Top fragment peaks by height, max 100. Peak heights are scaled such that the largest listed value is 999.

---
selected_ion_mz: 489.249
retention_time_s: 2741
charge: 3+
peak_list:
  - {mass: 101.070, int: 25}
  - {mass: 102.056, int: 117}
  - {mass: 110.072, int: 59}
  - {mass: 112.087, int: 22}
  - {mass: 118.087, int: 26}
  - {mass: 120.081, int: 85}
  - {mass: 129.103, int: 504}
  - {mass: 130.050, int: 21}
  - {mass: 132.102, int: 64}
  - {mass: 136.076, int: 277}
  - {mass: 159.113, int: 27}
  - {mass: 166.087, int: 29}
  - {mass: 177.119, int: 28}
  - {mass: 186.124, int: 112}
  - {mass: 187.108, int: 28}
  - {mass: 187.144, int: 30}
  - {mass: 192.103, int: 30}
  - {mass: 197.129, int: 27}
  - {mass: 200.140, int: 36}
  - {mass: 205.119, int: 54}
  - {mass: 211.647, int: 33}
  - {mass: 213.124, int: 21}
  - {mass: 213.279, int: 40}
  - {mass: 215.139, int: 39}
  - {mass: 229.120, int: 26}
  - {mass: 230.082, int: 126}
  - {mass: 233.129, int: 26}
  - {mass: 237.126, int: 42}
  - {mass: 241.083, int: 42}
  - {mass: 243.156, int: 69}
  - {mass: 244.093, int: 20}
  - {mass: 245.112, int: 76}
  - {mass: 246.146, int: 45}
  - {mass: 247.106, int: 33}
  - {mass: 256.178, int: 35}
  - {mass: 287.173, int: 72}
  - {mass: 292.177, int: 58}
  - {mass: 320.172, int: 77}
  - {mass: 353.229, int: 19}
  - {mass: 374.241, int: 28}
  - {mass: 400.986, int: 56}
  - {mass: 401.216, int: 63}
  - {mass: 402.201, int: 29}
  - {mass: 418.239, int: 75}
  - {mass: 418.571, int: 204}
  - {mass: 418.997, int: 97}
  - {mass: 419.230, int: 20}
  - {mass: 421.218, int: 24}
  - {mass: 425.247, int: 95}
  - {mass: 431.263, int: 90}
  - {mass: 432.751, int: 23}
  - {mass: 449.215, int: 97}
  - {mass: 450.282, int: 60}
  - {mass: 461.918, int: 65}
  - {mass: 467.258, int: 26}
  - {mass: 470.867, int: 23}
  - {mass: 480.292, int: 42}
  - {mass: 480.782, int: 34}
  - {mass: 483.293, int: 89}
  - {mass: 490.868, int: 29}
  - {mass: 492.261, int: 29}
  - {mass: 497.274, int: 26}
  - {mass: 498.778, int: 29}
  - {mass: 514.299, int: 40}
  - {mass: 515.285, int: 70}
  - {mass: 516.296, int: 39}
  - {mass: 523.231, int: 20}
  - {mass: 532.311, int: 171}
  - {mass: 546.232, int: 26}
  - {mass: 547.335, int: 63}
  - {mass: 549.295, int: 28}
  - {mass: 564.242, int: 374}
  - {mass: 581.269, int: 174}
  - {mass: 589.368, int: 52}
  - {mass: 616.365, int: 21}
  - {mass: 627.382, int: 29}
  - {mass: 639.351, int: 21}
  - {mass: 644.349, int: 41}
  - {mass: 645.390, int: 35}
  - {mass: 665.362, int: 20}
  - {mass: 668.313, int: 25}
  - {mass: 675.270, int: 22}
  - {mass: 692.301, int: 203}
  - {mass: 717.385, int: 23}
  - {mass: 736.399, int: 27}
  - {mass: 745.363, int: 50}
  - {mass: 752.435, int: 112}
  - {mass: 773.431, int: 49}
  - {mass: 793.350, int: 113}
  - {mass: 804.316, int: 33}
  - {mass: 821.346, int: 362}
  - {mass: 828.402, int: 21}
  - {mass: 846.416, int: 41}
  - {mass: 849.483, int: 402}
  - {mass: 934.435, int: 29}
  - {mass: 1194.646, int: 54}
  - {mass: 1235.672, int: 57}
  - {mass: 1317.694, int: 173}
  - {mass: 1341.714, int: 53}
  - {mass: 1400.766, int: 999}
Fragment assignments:
132.102  y1
246.146  y2
374.241  y3
431.263  y4
532.311  y5
645.390  y6
320.172  b2
449.215  b3
564.242  b4
692.301  b5
821.346  b6
934.435  b7
229.120  y2-NH3
514.299  y5-H2O
515.285  y5-NH3
627.382  y6-H2O
546.232  b4-H2O
675.270  b5-NH3
804.316  b6-NH3
292.177  a2
421.218  a3
793.350  a6
287.173  int. TGK
401.216  int. TGKN
101.070  imm. Q
102.056  imm. E
112.087  imm. R-NH3
136.076  imm. Y
Rank 1: RYEDQELTGKNL, 0.99
Calculated mass: 1464.7209 Da
Intensity explained: 33%
Cleavages seen: 10 of 11
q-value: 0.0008
Protein match: Tyrosine-protein kinase BAZ1B (BAZ1B, Q9UIG0)
Location: 579-590
Order not shown by the fragments: R1-Y2

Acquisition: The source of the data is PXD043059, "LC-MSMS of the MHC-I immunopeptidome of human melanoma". Organism: Homo sapiens. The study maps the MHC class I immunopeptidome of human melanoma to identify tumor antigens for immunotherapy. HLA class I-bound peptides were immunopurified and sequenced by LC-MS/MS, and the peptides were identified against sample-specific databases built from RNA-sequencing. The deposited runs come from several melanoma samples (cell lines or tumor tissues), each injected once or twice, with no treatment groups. The sample: extract: MHC class I immunoprecipitated peptides. Enzyme: none (no digestion step). The mass spectrometer was orbitrap.